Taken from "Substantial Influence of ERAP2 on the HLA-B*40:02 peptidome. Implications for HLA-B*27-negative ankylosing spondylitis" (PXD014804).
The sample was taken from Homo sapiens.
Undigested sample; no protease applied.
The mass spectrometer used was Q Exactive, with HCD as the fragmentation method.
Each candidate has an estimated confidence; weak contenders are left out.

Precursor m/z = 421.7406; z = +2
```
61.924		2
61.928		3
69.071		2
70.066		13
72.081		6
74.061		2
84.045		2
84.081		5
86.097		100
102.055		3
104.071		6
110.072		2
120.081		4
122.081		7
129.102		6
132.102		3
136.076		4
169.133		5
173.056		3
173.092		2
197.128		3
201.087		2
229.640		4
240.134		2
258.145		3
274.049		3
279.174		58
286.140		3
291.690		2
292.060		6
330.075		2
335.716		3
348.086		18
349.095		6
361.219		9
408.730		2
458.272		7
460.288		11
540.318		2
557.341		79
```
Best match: GDIPVSRV, 0.98
Theoretical neutral mass: 841.4658 Da
Matched intensity: 74%
Bonds covered: 4 of 7
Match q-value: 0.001
Organism: Homo sapiens
Precursor neutral mass: 841.467 Da
What each peak is: 70.07 = immonium P | 72.08 = immonium V | 86.10 = immonium L/I | 169.13 = PV-CO internal | 173.06 = b2 | 197.13 = PV internal | 258.15 = a3 | 279.17 = y5(2+) | 286.14 = b3 | 335.72 = y6(2+) | 361.22 = y3 | 460.29 = y4 | 540.32 = y5-NH3 | 557.34 = y5